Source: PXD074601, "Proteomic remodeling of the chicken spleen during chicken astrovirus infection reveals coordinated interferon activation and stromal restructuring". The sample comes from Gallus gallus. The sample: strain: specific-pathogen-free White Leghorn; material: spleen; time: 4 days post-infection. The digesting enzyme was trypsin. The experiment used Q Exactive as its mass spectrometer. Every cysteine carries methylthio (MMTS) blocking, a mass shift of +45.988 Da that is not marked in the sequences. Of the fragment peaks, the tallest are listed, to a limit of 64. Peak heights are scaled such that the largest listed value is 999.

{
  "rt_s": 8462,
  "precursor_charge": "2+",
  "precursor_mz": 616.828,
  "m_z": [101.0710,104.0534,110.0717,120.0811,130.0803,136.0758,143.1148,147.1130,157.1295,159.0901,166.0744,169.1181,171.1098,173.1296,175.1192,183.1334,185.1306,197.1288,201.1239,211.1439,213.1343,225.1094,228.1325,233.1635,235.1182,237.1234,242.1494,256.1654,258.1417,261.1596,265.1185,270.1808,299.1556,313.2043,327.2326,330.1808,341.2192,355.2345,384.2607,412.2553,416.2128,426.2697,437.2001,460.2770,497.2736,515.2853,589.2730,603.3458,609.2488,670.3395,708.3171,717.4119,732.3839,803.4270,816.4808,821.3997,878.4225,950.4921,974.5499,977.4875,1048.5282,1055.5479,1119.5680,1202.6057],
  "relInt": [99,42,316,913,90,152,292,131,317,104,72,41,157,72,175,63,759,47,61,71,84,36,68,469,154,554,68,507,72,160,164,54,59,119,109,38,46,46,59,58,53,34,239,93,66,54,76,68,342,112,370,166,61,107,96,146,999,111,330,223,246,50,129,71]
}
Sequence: LAAVGLVGDLCR
Reliability: 0.99
Chemical formula: C52H93N15O15S2
Theoretical neutral mass: 1231.6417 Da
Cleavages seen: 9 of 11
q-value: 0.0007
Neutral mass: 1231.641 Da
Peptide ends: one end was not made by the enzyme
Matched peaks: 175.12 = y1; 185.13 = b2; 228.13 = internal AVG; 242.15 = internal AAV; 256.17 = b3; 270.18 = internal VGL; 341.22 = internal AVGL; 355.23 = b4; 384.26 = a5; 412.26 = b5; 437.20 = y3; 609.25 = y5; 708.32 = y6; 821.40 = y7; 878.42 = y8; 977.49 = y9; 1048.53 = y10; 1119.57 = y11